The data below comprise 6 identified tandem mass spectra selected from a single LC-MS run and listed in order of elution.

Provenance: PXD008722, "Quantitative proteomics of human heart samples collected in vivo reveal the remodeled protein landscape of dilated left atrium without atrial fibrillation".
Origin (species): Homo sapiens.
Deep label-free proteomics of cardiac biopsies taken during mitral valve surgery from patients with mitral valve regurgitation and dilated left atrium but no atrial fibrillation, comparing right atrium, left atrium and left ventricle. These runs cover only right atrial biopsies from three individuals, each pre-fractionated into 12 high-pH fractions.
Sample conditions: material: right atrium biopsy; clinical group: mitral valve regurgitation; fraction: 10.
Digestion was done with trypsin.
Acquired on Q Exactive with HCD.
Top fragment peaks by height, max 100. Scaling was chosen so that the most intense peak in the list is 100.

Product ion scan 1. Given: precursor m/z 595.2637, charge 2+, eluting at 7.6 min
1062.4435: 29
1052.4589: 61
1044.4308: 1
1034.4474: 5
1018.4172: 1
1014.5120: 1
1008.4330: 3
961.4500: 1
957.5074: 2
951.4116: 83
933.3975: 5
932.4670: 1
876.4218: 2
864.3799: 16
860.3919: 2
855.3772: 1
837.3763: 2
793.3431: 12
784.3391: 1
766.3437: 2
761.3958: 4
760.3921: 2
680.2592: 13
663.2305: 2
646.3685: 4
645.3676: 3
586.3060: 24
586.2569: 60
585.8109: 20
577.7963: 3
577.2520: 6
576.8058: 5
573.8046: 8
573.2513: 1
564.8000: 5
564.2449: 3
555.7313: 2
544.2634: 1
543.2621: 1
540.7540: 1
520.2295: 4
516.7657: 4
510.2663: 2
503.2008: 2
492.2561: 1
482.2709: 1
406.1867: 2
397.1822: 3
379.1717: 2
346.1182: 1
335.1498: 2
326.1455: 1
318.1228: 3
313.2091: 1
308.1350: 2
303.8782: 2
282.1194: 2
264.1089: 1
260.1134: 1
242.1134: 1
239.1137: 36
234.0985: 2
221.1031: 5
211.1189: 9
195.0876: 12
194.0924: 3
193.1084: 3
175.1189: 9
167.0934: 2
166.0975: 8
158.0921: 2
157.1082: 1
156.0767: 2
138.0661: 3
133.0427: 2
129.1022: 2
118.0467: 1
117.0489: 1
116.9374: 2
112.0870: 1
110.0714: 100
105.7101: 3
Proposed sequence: HTSALC[Carbamidomethyl]NAC[Carbamidomethyl]R (0.99)
Theoretical neutral mass: 1188.5128 Da
Bond coverage: 9 of 9
Source protein: Talin-2 (TLN2, Q9Y4G6)
Peak assignments: 175.1189 = y1 +R, 335.1498 = y2 +C[Carbamidomethyl], 406.1867 = y3 +A, 520.2295 = y4 +N, 680.2592 = y5 +C[Carbamidomethyl], 793.3431 = y6 +L, 864.3799 = y7 +A, 951.4116 = y8 +S, 1052.4589 = y9 +T, 239.1137 = b2 +HT, 326.1455 = b3 +S, 397.1822 = b4 +A, 510.2663 = b5 +L, 784.3391 = b7 +C[Carbamidomethyl]N, 855.3772 = b8 +A, 157.1082 = y1-H2O, 158.0921 = y1-NH3, 318.1228 = y2-NH3, 503.2008 = y4-NH3, 663.2305 = y5-NH3, 933.3975 = y8-H2O, 1034.4474 = y9-H2O, 221.1031 = b2-H2O, 308.1350 = b3-H2O, 379.1717 = b4-H2O, 492.2561 = b5-H2O, 211.1189 = a2, 482.2709 = a5, 586.2569 = prec-H2O^2, 346.1182 = internal-C[Carbamidomethyl]NA, 110.0714 = imm(H), 112.0870 = imm(R-NH3), 133.0427 = imm(C(cam))

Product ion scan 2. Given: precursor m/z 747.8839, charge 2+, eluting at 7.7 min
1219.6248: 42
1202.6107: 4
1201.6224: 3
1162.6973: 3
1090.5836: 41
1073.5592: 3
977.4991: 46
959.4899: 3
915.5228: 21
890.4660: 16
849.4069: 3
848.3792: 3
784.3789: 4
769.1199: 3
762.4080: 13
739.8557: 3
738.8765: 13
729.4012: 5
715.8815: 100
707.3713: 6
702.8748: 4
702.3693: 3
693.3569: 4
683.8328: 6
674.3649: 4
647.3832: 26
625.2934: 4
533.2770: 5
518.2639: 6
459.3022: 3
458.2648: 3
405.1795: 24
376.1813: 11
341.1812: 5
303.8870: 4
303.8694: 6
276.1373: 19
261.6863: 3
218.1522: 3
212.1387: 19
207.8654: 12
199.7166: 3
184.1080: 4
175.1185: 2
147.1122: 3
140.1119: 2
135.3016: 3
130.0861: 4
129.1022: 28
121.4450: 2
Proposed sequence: M[Oxidation]KELSQDSTGRVK (0.99)
Theoretical neutral mass: 1493.7508 Da
Bond coverage: 10 of 12
Source protein: Spermine synthase (SMS, P52788)
Peak assignments: 147.1122 = y1 +K, 459.3022 = y4 +GRV, 647.3832 = y6 +ST, 762.4080 = y7 +D, 890.4660 = y8 +Q, 977.4991 = y9 +S, 1090.5836 = y10 +L, 1219.6248 = y11 +E, 674.3649 = y12^2 +K, 276.1373 = b2 +M[Oxidation]K, 405.1795 = b3 +E, 518.2639 = b4 +L, 848.3792 = b7 +SQD, 625.2934 = b11^2, 129.1022 = y1-H2O, 130.0861 = y1-NH3, 959.4899 = y9-H2O, 1073.5592 = y10-NH3, 1201.6224 = y11-H2O, 212.1387 = b2-CH4SO, 341.1812 = b3-CH4SO, 784.3789 = b7-CH4SO, 715.8815 = prec-CH4SO^2, 738.8765 = prec-H2O^2

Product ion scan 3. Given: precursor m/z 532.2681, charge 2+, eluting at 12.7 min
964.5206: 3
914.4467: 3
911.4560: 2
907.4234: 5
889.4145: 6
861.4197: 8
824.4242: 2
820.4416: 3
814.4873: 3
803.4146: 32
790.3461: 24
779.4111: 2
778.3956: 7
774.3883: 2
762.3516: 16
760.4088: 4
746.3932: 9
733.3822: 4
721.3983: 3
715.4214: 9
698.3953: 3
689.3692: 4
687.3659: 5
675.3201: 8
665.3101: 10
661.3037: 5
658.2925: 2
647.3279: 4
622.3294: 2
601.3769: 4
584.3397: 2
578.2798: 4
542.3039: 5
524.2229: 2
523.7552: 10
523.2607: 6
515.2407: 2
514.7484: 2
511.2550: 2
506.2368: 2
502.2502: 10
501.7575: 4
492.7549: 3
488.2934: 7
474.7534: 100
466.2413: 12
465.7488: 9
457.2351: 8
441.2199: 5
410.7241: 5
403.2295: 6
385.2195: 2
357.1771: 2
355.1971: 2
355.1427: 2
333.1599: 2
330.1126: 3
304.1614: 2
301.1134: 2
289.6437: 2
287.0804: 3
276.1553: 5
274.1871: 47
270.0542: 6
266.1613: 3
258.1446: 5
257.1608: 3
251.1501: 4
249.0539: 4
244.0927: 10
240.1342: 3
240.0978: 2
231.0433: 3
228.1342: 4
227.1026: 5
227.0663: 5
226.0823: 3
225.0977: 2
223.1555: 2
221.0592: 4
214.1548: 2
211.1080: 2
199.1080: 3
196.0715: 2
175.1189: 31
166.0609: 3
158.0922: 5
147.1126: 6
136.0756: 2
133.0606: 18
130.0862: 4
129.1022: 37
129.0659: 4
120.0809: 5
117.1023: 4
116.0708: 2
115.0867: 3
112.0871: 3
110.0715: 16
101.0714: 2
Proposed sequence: DQGGFREVR (0.98)
Theoretical neutral mass: 1062.5207 Da
Bond coverage: 6 of 8
Source protein: Far upstream element-binding protein 1 (FUBP1, Q96AE4)
Peak assignments: 175.1189 = y1 +R, 274.1871 = y2 +V, 403.2295 = y3 +E, 820.4416 = y7, 410.7241 = y7^2, 474.7534 = y8^2 +Q, 244.0927 = b2 +DQ, 301.1134 = b3 +G, 661.3037 = b6 +GFR, 790.3461 = b7 +E, 889.4145 = b8 +V, 158.0922 = y1-NH3, 257.1608 = y2-NH3, 385.2195 = y3-H2O, 542.3039 = y4-NH3, 689.3692 = y5-NH3, 746.3932 = y6-NH3, 803.4146 = y7-NH3, 465.7488 = y8-H2O^2, 466.2413 = y8-NH3^2, 226.0823 = b2-H2O, 227.0663 = b2-NH3, 762.3516 = a7, 861.4197 = a8, 523.2607 = prec-H2O^2, 523.7552 = prec-NH3^2, 101.0714 = imm(Q), 112.0871 = imm(R-NH3), 120.0809 = imm(F)

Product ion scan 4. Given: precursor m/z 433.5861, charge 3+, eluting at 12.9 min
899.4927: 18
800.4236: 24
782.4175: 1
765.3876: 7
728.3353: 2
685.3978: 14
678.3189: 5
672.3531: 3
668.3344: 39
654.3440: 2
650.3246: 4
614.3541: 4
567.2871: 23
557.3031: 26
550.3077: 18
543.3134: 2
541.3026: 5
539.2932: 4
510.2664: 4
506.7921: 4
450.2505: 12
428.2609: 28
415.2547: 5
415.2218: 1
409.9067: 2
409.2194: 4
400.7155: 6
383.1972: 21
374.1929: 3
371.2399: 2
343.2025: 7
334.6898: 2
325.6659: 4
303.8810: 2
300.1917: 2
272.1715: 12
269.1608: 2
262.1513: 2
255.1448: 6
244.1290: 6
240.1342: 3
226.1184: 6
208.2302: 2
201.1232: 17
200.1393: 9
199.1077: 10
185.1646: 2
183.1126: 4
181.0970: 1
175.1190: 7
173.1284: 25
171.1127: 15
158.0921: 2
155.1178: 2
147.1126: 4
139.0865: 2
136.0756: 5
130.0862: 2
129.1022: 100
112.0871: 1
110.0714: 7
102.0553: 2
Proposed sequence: AKSIVDKEGVPR (0.99)
Theoretical neutral mass: 1297.7354 Da
Bond coverage: 11 of 11
Peak assignments: 175.1190 = y1 +R, 272.1715 = y2 +P, 371.2399 = y3 +V, 428.2609 = y4 +G, 557.3031 = y5 +E, 685.3978 = y6 +K, 343.2025 = y6^2, 800.4236 = y7 +D, 400.7155 = y7^2, 899.4927 = y8 +V, 450.2505 = y8^2, 506.7921 = y9^2 +I, 550.3077 = y10^2 +S, 409.9067 = y11^3 +K, 200.1393 = b2 +AK, 614.3541 = b6, 158.0921 = y1-NH3, 255.1448 = y2-NH3, 539.2932 = y5-H2O, 334.6898 = y6-NH3^2, 782.4175 = y7-H2O, 541.3026 = y10-H2O^2, 183.1126 = b2-NH3, 269.1608 = b3-H2O, 300.1917 = internal-SIV, 102.0553 = imm(E), 112.0871 = imm(R-NH3)
Probably co-isolated: TPTGTFSR, 2+, precursor 433.72. Ions: 199.1077 = b2, 262.1513 = y2, 409.2194 = y3, 510.2664 = y4, 567.2871 = y5, 668.3344 = y6, 765.3876 = y7

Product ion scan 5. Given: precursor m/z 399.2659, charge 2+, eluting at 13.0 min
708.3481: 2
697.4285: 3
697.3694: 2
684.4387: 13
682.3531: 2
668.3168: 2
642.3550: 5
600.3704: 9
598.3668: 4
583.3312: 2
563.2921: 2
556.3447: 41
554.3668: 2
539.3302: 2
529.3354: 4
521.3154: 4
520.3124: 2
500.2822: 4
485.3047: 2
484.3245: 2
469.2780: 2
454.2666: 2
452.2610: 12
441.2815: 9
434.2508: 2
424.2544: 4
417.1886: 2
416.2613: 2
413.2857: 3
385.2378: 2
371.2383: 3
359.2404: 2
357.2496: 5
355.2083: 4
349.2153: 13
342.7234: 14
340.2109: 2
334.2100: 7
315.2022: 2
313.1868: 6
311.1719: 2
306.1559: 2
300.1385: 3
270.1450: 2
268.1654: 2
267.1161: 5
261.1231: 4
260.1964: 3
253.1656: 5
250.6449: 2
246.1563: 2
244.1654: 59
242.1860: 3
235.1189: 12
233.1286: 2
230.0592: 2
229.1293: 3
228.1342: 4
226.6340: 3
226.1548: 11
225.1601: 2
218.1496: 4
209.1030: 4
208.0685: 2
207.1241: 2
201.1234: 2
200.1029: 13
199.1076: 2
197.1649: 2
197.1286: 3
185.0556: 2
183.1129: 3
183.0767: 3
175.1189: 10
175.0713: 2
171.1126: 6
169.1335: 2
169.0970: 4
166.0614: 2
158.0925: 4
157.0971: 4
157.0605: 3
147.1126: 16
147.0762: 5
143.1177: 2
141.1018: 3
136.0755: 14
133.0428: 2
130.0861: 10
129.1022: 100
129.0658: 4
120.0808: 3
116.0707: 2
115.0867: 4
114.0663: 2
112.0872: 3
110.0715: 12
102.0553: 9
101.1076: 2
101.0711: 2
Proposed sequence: LKAQIPK (0.99)
Theoretical neutral mass: 796.5171 Da
Bond coverage: 6 of 6
Source protein: DCN1-like protein 1 (DCUN1D1, Q96GG9)
Peak assignments: 147.1126 = y1 +K, 244.1654 = y2 +P, 357.2496 = y3 +I, 485.3047 = y4 +Q, 556.3447 = y5 +A, 684.4387 = y6 +K, 342.7234 = y6^2, 242.1860 = b2 +LK, 441.2815 = b4 +AQ, 554.3668 = b5 +I, 129.1022 = y1-H2O, 130.0861 = y1-NH3, 226.1548 = y2-H2O, 334.2100 = y6-NH3^2, 225.1601 = b2-NH3, 424.2544 = b4-NH3, 413.2857 = a4, 313.1868 = internal-AQI, 101.0711 = imm(Q), 101.1076 = imm(K)
Probably co-isolated: TPATLAPK, 2+, precursor 399.74. Ions: 199.1076 = b2, 270.1450 = b3, 315.2022 = y3, 529.3354 = y5, 600.3704 = y6, 697.4285 = y7

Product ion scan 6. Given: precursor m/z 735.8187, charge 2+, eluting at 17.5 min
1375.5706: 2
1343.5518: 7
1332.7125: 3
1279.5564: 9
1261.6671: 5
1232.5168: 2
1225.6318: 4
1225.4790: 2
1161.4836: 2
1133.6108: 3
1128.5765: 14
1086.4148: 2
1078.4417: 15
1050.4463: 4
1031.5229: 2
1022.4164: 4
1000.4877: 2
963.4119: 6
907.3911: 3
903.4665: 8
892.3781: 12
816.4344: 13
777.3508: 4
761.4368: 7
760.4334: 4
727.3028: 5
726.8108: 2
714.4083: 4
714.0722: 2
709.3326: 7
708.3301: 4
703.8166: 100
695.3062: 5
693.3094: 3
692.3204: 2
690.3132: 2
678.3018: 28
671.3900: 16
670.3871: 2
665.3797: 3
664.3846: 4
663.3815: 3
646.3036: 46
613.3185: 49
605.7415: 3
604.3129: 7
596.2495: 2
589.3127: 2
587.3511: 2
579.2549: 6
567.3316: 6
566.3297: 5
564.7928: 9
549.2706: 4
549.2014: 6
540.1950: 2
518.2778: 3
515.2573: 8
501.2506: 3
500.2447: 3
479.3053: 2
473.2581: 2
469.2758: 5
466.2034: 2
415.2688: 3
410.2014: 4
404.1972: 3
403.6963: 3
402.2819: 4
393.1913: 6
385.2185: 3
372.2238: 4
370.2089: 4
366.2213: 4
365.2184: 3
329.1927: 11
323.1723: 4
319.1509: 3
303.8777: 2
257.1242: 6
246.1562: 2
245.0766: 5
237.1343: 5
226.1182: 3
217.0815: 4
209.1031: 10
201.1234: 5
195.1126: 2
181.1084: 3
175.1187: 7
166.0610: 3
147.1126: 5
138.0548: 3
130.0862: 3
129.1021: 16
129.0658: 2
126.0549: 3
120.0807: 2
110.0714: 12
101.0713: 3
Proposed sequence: DIRDYNDADM[Oxidation]AR (0.99)
Theoretical neutral mass: 1469.6205 Da
Bond coverage: 9 of 11
Source protein: LRP chaperone MESD (MESD, Q14696)
Peak assignments: 175.1187 = y1 +R, 246.1562 = y2 +A, 393.1913 = y3 +M[Oxidation], 579.2549 = y5 +AD, 1086.4148 = y9, 678.3018 = y11^2 +IR, 385.2185 = b3 +DIR, 500.2447 = b4 +D, 777.3508 = b6 +YN, 892.3781 = b7 +D, 963.4119 = b8 +A, 1078.4417 = b9 +D, 1225.4790 = b10 +M[Oxidation], 329.1927 = y3-CH4SO, 515.2573 = y5-CH4SO, 907.3911 = y8-CH4SO, 1022.4164 = y9-CH4SO, 646.3036 = y11-CH4SO^2, 1161.4836 = b10-CH4SO, 1232.5168 = b11-CH4SO, 201.1234 = a2, 1050.4463 = a9, 703.8166 = prec-CH4SO^2, 726.8108 = prec-H2O^2, 727.3028 = prec-NH3^2
Probably co-isolated: HAQEELPPPPPQK, 2+, precursor 734.38. Ions: 147.1126 = y1, 209.1031 = b2, 372.2238 = y3, 466.2034 = b4, 469.2758 = y4, 566.3297 = y5, 663.3815 = y6, 708.3301 = b6, 760.4334 = y7